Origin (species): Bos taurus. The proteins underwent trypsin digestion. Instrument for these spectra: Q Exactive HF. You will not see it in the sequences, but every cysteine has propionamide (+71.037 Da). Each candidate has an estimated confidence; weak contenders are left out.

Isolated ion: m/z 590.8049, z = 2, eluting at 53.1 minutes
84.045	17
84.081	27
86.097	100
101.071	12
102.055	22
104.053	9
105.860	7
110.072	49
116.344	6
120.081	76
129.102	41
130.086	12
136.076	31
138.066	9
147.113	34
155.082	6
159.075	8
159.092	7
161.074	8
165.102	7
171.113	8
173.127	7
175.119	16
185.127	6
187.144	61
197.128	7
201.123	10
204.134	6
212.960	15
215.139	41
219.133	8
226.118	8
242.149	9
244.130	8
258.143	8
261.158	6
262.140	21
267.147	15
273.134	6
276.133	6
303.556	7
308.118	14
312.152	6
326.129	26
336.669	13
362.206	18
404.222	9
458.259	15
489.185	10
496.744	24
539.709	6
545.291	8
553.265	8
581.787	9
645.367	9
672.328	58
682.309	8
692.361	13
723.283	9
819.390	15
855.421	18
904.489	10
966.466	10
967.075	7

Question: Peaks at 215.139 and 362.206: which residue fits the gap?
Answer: Delta = 147.067; match: phenylalanine (F) (residue mass 147.068).

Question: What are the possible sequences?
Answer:
#1 TLFFPGNQEK (confidence 99%)

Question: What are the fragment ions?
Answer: y1+ at 147.113, y6+ at 672.328, y6++ at 336.669, y7+ at 819.390, y8+ at 966.466, b2+ at 215.139, b3+ at 362.206, y1-H2O+ at 129.102, y1-NH3+ at 130.086, y2-H2O+ at 258.143, b2-H2O+ at 197.128, a2+ at 187.144, int. PG at 155.082, int. LF at 261.158, immonium E-H2O at 84.045, immonium K-NH3 at 84.081, immonium L/I at 86.097, immonium Q at 101.071, immonium E at 102.055, immonium F at 120.081

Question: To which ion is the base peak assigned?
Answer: The peak at m/z 86.097 belongs to immonium L/I, i.e. the immonium ion of leucine or isoleucine.

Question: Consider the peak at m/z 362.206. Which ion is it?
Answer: For m/z 362.206, the assignment is b3+: the first 3 residues (TLF), charge 1+.